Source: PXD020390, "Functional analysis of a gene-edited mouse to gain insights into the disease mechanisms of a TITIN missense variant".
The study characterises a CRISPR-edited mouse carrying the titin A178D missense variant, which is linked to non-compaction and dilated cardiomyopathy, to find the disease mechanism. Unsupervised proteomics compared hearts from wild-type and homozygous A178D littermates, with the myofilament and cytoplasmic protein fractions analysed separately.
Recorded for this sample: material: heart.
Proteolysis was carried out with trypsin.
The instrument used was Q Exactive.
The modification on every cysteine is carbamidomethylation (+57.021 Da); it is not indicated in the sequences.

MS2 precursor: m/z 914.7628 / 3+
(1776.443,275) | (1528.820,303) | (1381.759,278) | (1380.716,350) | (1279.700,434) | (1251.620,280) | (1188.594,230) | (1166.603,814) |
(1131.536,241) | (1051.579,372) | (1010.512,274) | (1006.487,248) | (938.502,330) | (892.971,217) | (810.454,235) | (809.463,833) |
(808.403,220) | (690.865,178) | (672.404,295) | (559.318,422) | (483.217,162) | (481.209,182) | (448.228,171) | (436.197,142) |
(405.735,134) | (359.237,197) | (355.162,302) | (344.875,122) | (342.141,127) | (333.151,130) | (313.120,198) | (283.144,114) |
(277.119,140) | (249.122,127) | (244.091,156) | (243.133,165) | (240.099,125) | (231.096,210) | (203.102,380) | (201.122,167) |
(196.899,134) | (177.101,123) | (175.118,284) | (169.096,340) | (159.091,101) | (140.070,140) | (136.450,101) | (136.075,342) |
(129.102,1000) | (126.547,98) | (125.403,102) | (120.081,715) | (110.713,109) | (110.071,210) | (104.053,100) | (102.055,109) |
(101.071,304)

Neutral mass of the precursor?
By the relation M = (m/z − 1.00728) × 3, M is 2741.267 Da.

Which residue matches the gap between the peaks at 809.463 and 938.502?
Gap 129.039: glutamate (E), residue mass 129.043.

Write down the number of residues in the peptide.
Peptide length = 23 residues.

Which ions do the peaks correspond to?
809.46 → y7
1166.60 → y10
120.08 → F immonium
1279.70 → y11
559.32 → y5
203.10 → a2
1051.58 → y9
136.08 → Y immonium
938.50 → y8
101.07 → Q immonium
672.40 → y6
175.12 → y1
110.07 → H immonium
231.10 → b2
359.24 → y3
690.87 → y12^2
243.13 → int(LE)
244.09 → int(EN)
277.12 → int(FE)
249.12 → int(FT)
102.06 → E immonium
104.05 → M immonium

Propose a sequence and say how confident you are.
TEQGFENMDYFTLDLEHIAEALR, 99%